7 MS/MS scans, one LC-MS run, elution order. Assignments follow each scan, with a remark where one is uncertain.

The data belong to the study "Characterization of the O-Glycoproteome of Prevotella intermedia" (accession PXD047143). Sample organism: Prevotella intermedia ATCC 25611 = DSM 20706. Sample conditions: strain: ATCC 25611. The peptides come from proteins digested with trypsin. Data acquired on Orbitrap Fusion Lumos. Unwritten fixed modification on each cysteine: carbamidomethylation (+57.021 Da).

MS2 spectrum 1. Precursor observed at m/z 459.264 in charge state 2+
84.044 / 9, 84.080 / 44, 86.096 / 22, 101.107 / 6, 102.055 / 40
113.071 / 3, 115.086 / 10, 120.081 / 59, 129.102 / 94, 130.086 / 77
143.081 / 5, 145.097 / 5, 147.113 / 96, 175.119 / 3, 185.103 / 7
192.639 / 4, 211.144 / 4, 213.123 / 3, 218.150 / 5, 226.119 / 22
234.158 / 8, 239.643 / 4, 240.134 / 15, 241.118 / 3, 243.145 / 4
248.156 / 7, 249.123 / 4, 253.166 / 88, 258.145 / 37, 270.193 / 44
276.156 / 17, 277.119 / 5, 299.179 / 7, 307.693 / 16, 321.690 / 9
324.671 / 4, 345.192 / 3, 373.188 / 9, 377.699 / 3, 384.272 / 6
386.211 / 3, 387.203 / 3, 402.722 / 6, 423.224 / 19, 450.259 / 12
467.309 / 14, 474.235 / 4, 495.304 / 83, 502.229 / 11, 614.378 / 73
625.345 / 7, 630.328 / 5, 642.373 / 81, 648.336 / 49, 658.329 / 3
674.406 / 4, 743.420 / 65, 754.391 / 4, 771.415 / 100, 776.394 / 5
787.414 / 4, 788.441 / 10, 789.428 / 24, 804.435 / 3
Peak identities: y1 +K at 147.113 | y2 +E at 276.156 | y3 +F at 423.224 | y5 +PQ at 648.336 | y5^2 at 324.671 | y6 +R at 804.435 | y6^2 at 402.722 | b2 +LR at 270.193 | b4 +PQ at 495.304 | b4^2 at 248.156 | b5 +F at 642.373 | b5^2 at 321.690 | b6 +E at 771.415 | b6^2 at 386.211 | y1-H2O at 129.102 | y1-NH3 at 130.086 | y2-H2O at 258.145 | y5-H2O at 630.328 | y6-NH3 at 787.414 | b2-NH3 at 253.166 | b4-NH3^2 at 239.643 | b5-NH3 at 625.345 | b6-NH3 at 754.391 | b6-NH3^2 at 377.699 | a4 at 467.309 | a5 at 614.378 | a6 at 743.420 | precursor-H2O^2 at 450.259 | int PQ at 226.119 | int FE-CO at 249.123 | int FE at 277.119 | int PQF at 373.188 | int PQFE at 502.229 | imm. E-H2O at 84.044 | imm. K-NH3 at 84.080 | imm. L/I at 86.096 | imm. K at 101.107 | imm. E at 102.055 | imm. F at 120.081
Match: LRPQFEK 99%

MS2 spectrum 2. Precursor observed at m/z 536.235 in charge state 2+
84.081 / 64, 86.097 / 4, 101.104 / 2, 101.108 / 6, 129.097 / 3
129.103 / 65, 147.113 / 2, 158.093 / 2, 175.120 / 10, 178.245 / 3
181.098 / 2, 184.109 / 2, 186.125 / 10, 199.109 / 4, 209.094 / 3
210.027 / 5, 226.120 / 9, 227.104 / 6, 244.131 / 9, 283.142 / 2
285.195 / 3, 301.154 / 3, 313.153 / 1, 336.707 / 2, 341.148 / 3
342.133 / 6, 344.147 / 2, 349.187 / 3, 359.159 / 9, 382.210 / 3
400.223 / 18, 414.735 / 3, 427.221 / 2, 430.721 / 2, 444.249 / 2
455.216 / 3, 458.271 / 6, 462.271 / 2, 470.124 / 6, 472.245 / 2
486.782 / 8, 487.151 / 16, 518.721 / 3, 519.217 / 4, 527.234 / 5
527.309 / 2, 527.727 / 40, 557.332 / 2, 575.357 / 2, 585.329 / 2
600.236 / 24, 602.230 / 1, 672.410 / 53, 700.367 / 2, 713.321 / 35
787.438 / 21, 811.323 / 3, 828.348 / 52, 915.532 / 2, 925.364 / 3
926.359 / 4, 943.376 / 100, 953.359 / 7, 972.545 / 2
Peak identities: y1 +K at 147.113 | y7 at 943.376 | b7 at 925.364 | y1-H2O at 129.103 | y7-NH3 at 926.359 | a1 at 101.108 | precursor-H2O^2 at 527.234 | precursor-NH3^2 at 527.727 | imm. K-NH3 at 84.081
Match: KVM(ox)ENCM(ox)K 75%

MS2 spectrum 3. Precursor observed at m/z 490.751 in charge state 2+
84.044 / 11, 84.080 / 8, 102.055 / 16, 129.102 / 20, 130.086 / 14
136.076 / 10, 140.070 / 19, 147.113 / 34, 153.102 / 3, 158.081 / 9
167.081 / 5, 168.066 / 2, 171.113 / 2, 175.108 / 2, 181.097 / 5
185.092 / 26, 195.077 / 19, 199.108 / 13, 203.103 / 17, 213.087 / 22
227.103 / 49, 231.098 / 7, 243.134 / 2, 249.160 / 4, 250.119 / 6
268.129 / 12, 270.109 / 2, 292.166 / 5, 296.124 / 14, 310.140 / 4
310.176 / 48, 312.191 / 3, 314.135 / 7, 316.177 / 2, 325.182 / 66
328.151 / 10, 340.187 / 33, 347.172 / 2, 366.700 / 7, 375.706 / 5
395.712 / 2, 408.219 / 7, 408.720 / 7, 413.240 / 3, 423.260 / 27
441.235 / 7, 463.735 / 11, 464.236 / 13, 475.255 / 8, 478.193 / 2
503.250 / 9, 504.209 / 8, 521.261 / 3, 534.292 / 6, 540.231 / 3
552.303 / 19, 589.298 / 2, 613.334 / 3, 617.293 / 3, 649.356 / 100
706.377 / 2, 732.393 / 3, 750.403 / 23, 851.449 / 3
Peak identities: y1 +K at 147.113 | y2 +Y at 310.176 | y3 +I at 423.260 | y4 +E at 552.303 | y5 +P at 649.356 | y5^2 at 325.182 | y6 +T at 750.403 | y6^2 at 375.706 | y7 +T at 851.449 | b2 +ET at 231.098 | y1-H2O at 129.102 | y1-NH3 at 130.086 | y2-H2O at 292.166 | y4-H2O at 534.292 | y5-H2O^2 at 316.177 | y6-H2O at 732.393 | y6-H2O^2 at 366.700 | b2-H2O at 213.087 | b3-H2O at 314.135 | b5-H2O at 540.231 | a1 at 102.055 | a2 at 203.103 | int TP-CO at 171.113 | int TP-H2O at 181.097 | int TP at 199.108 | int PE at 227.103 | int EI at 243.134 | int TPE-H2O at 310.140 | int TPE at 328.151 | int PEI at 340.187 | int TPEI at 441.235 | int PEIY at 503.250 | imm. E-H2O at 84.044 | imm. K-NH3 at 84.080 | imm. Y at 136.076
Match: ETTPEIYK 99%

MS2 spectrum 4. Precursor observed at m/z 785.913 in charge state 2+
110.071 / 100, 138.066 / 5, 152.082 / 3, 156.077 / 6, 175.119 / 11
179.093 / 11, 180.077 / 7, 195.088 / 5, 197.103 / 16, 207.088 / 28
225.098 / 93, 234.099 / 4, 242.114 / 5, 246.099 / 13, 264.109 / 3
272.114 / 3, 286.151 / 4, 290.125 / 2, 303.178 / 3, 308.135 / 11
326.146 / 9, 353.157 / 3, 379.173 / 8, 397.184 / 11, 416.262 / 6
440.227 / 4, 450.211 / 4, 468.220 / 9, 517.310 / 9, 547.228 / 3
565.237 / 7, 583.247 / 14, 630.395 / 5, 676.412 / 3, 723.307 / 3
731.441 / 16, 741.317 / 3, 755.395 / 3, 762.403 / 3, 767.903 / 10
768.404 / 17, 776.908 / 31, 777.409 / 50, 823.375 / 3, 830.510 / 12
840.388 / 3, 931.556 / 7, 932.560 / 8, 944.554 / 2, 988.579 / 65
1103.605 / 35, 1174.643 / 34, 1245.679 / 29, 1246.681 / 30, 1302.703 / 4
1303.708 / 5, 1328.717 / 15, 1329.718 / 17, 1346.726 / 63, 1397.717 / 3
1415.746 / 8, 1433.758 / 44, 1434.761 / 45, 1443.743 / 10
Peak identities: y1 +R at 175.119 | y2 +Q at 303.178 | y3 +L at 416.262 | y4 +T at 517.310 | y5 +L at 630.395 | y6 +T at 731.441 | y7 +V at 830.510 | y8 +T at 931.556 | y9 +G at 988.579 | y10 +D at 1103.605 | y11 +A at 1174.643 | y12 +A at 1245.679 | y13 +T at 1346.726 | y14 +S at 1433.758 | b2 +HS at 225.098 | b3 +T at 326.146 | b4 +A at 397.184 | b5 +A at 468.220 | b6 +D at 583.247 | b8 +GT at 741.317 | b9 +V at 840.388 | y2-NH3 at 286.151 | y13-H2O at 1328.717 | y14-H2O at 1415.746 | b2-H2O at 207.088 | b3-H2O at 308.135 | b4-H2O at 379.173 | b5-H2O at 450.211 | b6-H2O at 565.237 | b8-H2O at 723.307 | a2 at 197.103 | a5 at 440.227 | precursor-H2O^2 at 776.908 | imm. H at 110.071 | precursor-H2O^2 13C at 777.409 | y8 13C at 932.560 | y12 13C at 1246.681 | y13-H2O 13C at 1329.718 | y14 13C at 1434.761
Match: HSTAADGTVTLTLQR 99%

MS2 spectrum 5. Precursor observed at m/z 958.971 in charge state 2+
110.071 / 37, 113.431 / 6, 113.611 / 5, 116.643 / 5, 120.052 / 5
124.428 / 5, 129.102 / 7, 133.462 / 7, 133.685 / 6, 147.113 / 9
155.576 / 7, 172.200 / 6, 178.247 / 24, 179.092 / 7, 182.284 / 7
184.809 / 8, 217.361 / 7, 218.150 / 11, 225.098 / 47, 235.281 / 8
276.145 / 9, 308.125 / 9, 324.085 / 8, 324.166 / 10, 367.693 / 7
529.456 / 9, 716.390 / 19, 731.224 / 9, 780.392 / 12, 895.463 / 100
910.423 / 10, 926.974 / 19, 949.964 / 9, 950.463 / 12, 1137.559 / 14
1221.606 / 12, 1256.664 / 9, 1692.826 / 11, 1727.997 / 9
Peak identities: y1 +K at 147.113 | y2 +A at 218.150 | y8 at 780.392 | y12 at 1221.606 | y17 at 1692.826 | b2 +HS at 225.098 | b3 +V at 324.166 | b9 at 910.423 | b11 +NI at 1137.559 | y1-H2O at 129.102 | y8-CH4SO at 716.390 | precursor-CH4SO^2 at 926.974 | precursor-H2O^2 at 949.964 | precursor-NH3^2 at 950.463 | imm. H at 110.071
Match: HSVEGSVVDNITGM(ox)GVTAK 90%

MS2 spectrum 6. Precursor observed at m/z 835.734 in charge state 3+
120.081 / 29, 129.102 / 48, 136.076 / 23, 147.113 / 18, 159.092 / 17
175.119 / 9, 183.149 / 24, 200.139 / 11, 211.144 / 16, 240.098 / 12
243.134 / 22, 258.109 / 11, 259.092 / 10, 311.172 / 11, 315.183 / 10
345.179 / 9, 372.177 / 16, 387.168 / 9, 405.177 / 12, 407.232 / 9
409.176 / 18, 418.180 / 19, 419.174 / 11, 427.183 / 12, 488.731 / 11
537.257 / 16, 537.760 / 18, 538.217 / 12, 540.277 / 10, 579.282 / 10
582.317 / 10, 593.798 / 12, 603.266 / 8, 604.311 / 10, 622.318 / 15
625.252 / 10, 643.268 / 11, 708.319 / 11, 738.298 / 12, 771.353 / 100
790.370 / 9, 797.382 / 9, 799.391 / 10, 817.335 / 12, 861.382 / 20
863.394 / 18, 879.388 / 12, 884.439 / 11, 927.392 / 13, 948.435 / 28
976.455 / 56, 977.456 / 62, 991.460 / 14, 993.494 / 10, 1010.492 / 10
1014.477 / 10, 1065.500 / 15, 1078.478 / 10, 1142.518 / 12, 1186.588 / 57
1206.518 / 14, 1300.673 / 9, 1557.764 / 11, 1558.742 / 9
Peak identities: y1 +K at 147.113 | y3 +M(ox)D at 409.176 | y4 +E at 538.217 | y6 +AE at 738.298 | y7^2 +P at 418.180 | y8 +I at 948.435 | y10 +EE at 1206.518 | b9 at 976.455 | b9^2 at 488.731 | b10^2 +P at 537.257 | b11 +I at 1186.588 | b11^2 at 593.798 | b14 +IEE at 1557.764 | y1-H2O at 129.102 | y3-CH4SO at 345.179 | y5-CH4SO at 603.266 | y7-CH4SO at 771.353 | y7-H2O at 817.335 | y8-CH4SO at 884.439 | y10-CH4SO at 1142.518 | b3-H2O at 419.174 | int IEE at 372.177 | int PAEE at 427.183 | int PIIEE at 582.317 | imm. Y at 136.076 | imm. W at 159.092 | b10^2 13C at 537.760 | b9 13C at 977.456
Match: YSWKPEGGAPIIEEIPAEEM(ox)DK 90%

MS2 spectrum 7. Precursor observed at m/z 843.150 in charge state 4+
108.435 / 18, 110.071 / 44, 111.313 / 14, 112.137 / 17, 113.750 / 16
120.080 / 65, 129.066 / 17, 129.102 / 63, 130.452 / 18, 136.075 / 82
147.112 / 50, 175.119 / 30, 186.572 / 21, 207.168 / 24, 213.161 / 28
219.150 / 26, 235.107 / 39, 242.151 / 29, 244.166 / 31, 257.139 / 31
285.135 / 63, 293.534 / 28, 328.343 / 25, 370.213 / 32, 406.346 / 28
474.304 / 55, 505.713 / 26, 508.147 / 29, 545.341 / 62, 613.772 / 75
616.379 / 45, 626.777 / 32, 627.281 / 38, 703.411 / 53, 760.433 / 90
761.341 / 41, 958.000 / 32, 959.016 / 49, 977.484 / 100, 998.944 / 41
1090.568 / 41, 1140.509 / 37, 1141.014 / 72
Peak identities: y1 +R at 175.119 | y4 +LSV at 474.304 | y5 +A at 545.341 | y6 +A at 616.379 | y7 +S at 703.411 | y8 +G at 760.433 | y10 +GC at 977.484 | y11 +I at 1090.568 | b2 +FH at 285.135 | b19^2 at 1140.509 | a2 at 257.139 | imm. H at 110.071 | imm. F at 120.080 | b19^2 13C at 1141.014
Match: FHDFLMEHLDWDGHGTLLDIGCGSAALSVR 90%